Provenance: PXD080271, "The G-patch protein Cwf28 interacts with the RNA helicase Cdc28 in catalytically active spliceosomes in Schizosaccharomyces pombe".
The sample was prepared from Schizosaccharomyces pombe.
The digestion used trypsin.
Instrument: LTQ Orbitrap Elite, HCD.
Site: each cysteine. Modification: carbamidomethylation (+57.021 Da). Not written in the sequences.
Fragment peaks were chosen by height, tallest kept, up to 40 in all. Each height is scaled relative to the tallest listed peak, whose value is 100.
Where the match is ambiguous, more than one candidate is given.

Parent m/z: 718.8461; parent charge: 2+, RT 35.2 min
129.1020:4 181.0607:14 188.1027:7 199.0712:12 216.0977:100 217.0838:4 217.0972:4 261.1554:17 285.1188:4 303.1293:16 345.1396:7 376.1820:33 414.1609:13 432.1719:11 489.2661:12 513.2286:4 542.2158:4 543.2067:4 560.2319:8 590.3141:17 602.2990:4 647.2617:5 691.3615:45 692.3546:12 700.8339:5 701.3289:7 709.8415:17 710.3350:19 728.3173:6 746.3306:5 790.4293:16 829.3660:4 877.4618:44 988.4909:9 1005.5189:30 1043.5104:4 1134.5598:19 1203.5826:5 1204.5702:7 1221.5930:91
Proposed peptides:
#1 SQSQ[Deamidated]QSVTTIDNK (prob. 0.99)
Modifications: deamidation on Q4; Formula: C57H97N17O26; Share of listed intensity explained: 92%; Backbone bonds with an ion: 10 of 12; Protein: Elongator complex protein 1 (elp1, O59704); Organism: Schizosaccharomyces pombe; Order not shown by the fragments: S1-Q2, N12-K13
Explained peaks:
129.1020 4 y1-H2O+
181.0607 14 ?
188.1027 7 a2+
199.0712 12 b2-NH3+
216.0977 100 b2+
217.0838 4 int. SQ[Deamidated]
217.0972 4 ?
261.1554 17 y2+
285.1188 4 b3-H2O+
303.1293 16 b3+
345.1396 7 int. QSQ[Deamidated]
376.1820 33 y3+
414.1609 13 b4-H2O+
432.1719 11 b4+
489.2661 12 y4+
513.2286 4 ?
542.2158 4 b5-H2O+
543.2067 4 b5-NH3+
560.2319 8 b5+
590.3141 17 y5+
602.2990 4 y11-H2O++
647.2617 5 b6+
691.3615 45 y6+
692.3546 12 ?
700.8339 5 ?
701.3289 7 ?
709.8415 17 precursor-H2O++
710.3350 19 precursor-NH3++
728.3173 6 b7-H2O+
746.3306 5 b7+
790.4293 16 y7+
829.3660 4 b8-H2O+
877.4618 44 y8+
988.4909 9 y9-NH3+
1005.5189 30 y9+
1043.5104 4 ?
1134.5598 19 y10+
1203.5826 5 y11-H2O+
1204.5702 7 y11-NH3+
1221.5930 91 y11+